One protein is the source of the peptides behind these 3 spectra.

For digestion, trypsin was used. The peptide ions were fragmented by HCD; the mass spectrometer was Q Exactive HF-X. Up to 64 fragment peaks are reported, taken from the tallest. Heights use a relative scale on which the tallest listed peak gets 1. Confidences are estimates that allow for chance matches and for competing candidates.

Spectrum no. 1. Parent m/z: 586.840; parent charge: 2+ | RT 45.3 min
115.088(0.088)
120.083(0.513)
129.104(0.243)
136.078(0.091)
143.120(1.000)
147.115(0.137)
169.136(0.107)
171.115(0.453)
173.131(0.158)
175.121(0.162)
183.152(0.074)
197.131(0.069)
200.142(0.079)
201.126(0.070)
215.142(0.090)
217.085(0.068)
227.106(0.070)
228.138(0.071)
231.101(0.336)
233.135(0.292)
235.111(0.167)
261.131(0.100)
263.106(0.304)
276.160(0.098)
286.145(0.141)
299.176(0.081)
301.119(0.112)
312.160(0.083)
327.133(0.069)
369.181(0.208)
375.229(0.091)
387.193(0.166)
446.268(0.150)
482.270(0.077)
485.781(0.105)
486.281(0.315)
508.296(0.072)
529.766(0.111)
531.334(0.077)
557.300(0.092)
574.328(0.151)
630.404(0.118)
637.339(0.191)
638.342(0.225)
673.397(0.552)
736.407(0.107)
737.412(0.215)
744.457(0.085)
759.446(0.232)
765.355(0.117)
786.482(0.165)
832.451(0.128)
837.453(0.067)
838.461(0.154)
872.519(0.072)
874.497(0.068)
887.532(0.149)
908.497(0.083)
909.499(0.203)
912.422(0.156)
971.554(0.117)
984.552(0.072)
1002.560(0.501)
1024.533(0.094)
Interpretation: AVDTIVQAVEK
Confidence: confident, 99%
Fragment ions: 129.104 y1-H2O; 143.120 a2; 147.115 y1; 171.115 b2; 276.160 y2; 286.145 b3; 299.176 int(VQA); 369.181 b4-H2O; 375.229 y3; 387.193 b4; 446.268 y4; 482.270 b5-H2O; 557.300 y5-NH3; 574.328 y5; 673.397 y6; 786.482 y7; 887.532 y8; 984.552 y9-H2O; 1002.560 y9

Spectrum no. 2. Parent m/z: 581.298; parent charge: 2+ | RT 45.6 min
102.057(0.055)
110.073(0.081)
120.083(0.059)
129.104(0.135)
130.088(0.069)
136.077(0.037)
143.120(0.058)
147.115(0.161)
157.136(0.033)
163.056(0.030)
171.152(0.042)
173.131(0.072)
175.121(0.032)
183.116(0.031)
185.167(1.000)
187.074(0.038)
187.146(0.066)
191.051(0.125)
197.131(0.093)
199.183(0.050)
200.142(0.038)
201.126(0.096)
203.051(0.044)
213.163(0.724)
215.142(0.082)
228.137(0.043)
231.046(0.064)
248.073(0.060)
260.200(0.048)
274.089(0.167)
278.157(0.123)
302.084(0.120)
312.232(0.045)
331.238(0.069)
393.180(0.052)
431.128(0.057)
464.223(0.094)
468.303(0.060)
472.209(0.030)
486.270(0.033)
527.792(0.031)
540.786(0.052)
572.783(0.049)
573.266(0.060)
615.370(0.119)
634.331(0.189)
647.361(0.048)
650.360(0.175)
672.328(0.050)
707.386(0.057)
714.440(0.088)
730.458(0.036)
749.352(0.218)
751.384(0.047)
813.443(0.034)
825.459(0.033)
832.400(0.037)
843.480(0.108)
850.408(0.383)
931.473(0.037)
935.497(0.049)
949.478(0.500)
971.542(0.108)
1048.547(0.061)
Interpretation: [+43.0058]-M[+15.9949]GAEVFHALK
Confidence: fairly confident, 90%
Fragment ions: 102.057 Imm-E; 110.073 Imm-H; 120.083 Imm-F; 129.104 y1-H2O; 130.088 y1-NH3; 147.115 y1; 163.056 a1; 191.051 b1; 248.073 b2; 260.200 y2; 331.238 y3; 468.303 y4; 572.783 prec-NH3²⁺; 615.370 y5; 714.440 y6; 843.480 y7; 971.542 y9

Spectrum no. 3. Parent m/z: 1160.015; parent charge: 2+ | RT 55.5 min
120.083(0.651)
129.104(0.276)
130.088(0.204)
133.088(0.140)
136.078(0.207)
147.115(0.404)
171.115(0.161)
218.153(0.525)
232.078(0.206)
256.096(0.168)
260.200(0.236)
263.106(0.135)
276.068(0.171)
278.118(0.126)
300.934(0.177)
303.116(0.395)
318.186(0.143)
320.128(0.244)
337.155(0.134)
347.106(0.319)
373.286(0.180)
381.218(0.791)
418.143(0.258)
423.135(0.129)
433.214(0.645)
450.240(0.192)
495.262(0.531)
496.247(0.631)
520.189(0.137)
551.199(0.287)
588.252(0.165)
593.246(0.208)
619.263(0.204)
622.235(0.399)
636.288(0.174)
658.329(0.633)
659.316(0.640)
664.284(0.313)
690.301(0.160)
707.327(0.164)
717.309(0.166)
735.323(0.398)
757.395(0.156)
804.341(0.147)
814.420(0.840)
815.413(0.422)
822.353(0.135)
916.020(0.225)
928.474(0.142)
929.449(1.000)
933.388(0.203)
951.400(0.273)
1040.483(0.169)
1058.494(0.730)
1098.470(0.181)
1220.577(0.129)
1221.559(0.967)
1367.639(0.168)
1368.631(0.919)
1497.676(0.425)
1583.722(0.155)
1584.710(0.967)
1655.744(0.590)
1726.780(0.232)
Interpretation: LGFDC[+57.0215]AASEFYEN[+0.9840]GVYNYAK
Confidence: confident, 98%
Fragment ions: 120.083 Imm-F; 129.104 y1-H2O; 130.088 y1-NH3; 136.078 Imm-Y; 147.115 y1; 171.115 b2; 218.153 y2; 232.078 int(C[+57.0215]A); 263.106 int(FD); 276.068 int(DC[+57.0215]); 278.118 int(YN); 303.116 int(C[+57.0215]AA); 318.186 b3; 320.128 int(GFD); 347.106 int(DC[+57.0215]A); 381.218 y3; 418.143 int(DC[+57.0215]AA); 433.214 b4; 495.262 y4; 593.246 b5; 636.288 a6; 658.329 y5; 664.284 b6; 707.327 a7; 717.309 b7-H2O; 735.323 b7; 757.395 y6; 804.341 b8-H2O; 814.420 y7; 822.353 b8; 929.449 y8; 933.388 b9-H2O; 951.400 b9; 1040.483 y9-H2O; 1058.494 y9; 1098.470 b10; 1221.559 y10; 1368.631 y11; 1497.676 y12; 1584.710 y13; 1655.744 y14; 1726.780 y15

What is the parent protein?
Enolase (eno, A0AAW9JYH5, Carnobacterium maltaromaticum).

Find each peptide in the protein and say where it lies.
MGAEVFHALK (181-190), AVDTIVQAVEK (218-228), LGFDCAASEFYENGVYNYAK (239-258).

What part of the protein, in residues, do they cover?
Together they cover 41 out of 434 residues (9%).